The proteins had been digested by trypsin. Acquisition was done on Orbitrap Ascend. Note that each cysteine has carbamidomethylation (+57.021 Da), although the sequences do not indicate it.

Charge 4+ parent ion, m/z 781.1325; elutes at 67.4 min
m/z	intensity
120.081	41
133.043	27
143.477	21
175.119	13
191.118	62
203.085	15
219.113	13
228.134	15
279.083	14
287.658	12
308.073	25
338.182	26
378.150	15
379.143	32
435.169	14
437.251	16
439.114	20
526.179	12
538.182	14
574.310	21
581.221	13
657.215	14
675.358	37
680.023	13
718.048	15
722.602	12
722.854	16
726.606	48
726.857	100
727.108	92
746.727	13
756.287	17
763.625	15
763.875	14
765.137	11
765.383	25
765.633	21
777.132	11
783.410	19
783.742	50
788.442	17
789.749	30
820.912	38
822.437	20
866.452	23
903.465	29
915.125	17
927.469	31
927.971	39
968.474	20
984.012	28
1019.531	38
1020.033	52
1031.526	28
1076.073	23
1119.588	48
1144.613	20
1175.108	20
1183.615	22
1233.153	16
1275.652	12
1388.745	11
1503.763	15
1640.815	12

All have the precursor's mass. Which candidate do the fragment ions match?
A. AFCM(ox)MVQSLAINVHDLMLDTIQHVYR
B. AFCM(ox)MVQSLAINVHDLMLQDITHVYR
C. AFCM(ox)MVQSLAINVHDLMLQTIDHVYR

Answer: B
Ion matches (b and y): 29 for A, 32 for B and 30 for C.

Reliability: 85%
Competing matches: AFCMM(ox)VQSLAINVHDLMLQDITHVYR 15%
Fragment annotation, taking the likeliest candidate: 120.081 imm(F), 133.043 imm(C(cam)), 175.119 y1, 191.118 a2, 219.113 b2, 228.134 int(VQ), 279.083 int(M(ox)M), 287.658 y4^2, 308.073 int(CM(ox)), 338.182 y2, 378.150 int(M(ox)MV), 379.143 b3, 437.251 y3, 439.114 int(CM(ox)M), 526.179 b4, 538.182 int(CM(ox)MV), 574.310 y4, 657.215 b5, 675.358 y5, 680.023 y17^3, 726.606 y24^4, 726.857 y24^4 isotope, 727.108 y24^4 2nd isotope, 746.727 y19^3, 756.287 b6, 765.137 prec-64^4, 765.383 prec-64^4 isotope, 765.633 prec-64^4 2nd isotope, 788.442 y6, 820.912 y13^2, 822.437 y21^3, 903.465 y7, 915.125 y23^3, 927.469 y15^2, 927.971 y15^2 isotope, 968.474 y24^3, 984.012 y16^2, 1019.531 y17^2, 1020.033 y17^2 isotope, 1031.526 y8, 1076.073 y18^2, 1119.588 y19^2, 1144.613 y9, 1175.108 y20-17^2, 1183.615 y20^2, 1233.153 y21^2, 1275.652 y10, 1388.745 y11, 1503.763 y12, 1640.815 y13